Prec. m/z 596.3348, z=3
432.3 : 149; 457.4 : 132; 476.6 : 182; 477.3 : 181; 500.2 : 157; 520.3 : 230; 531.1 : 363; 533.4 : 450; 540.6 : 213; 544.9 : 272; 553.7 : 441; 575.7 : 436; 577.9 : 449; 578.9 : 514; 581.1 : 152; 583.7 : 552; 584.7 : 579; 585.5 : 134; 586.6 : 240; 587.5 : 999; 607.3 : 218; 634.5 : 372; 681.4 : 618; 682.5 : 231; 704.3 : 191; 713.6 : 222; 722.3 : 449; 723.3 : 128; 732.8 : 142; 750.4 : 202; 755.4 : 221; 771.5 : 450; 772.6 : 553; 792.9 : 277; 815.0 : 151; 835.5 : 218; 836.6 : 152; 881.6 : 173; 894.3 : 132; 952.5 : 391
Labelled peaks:
y6	520.3
y7 +S	607.3
y8 +D	722.3
y9 +L	835.5
y12^2 +SLA	553.7
b6	681.4
b8 +SL	881.6
b9 +A	952.5
b10^2 +L	533.4
b12^2 +DS	634.5
b14^2 +GT	713.6
b16^2 +GT	792.9
y12-H2O^2	544.9
b7-H2O	750.4
y8-H2O or b14-H2O^2	704.3
b6 iso1	682.5
y8 iso1	723.3
y9 iso1	836.6
Best candidate: INLQLVSLALDSGTGTGK
Confidence: 0.90
PTMs: none
Error: -0.6 ppm
Cleavages seen: 8 of 17
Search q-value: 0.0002
Order not shown by the fragments: I1-V6, S7-L8, G13-T14, G15-T16, G17-K18

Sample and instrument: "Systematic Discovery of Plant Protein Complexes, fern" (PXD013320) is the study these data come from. The material is from Ceratopteris richardii. Digestion protease: trypsin. Tandem mass spectra were obtained on Orbitrap Fusion. The fragment scans are low resolution (about ±0.5 m/z).